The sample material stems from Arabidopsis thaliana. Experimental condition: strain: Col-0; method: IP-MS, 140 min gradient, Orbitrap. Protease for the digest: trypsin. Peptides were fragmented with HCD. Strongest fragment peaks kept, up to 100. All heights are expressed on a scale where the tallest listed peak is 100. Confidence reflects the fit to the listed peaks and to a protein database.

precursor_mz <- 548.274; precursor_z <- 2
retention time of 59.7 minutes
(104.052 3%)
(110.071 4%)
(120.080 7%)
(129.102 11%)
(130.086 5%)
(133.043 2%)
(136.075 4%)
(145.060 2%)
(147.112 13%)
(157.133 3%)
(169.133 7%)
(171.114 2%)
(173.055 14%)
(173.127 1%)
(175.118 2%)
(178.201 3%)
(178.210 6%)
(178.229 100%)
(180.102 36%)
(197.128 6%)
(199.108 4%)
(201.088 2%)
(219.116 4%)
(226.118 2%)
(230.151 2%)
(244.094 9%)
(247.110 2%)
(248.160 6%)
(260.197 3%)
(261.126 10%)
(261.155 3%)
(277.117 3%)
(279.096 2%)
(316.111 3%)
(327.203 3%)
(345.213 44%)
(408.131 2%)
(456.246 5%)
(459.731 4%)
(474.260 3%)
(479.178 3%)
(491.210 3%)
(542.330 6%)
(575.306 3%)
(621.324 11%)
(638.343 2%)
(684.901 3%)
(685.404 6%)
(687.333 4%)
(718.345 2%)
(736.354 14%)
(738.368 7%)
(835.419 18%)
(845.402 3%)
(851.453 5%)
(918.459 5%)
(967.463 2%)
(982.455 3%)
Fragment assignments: 147.112 y1 +K | 248.160 y2 +T | 345.213 y3 +P | 474.260 y4 +E | 621.324 y5 +F | 736.354 y6 +D | 835.419 y7 +V | 982.455 y8 +M[Oxidation] | 261.126 b2 +LM[Oxidation] | 129.102 y1-H2O | 130.086 y1-NH3 | 230.151 y2-H2O | 327.203 y3-H2O | 456.246 y4-H2O | 718.345 y6-H2O | 918.459 y8-CH4SO | 197.128 b2-CH4SO | 687.333 b6-CH4SO | 104.052 imm. M | 120.080 imm. F
Sequence: LM[Oxidation]VDFEPTK
Confidence in the match: 99%
Elemental formula: C49H78N10O16S
Calculated mass: 1094.5318 Da
Cleavages seen: 8 of 8
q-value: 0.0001
Precursor neutral mass: 1094.533 Da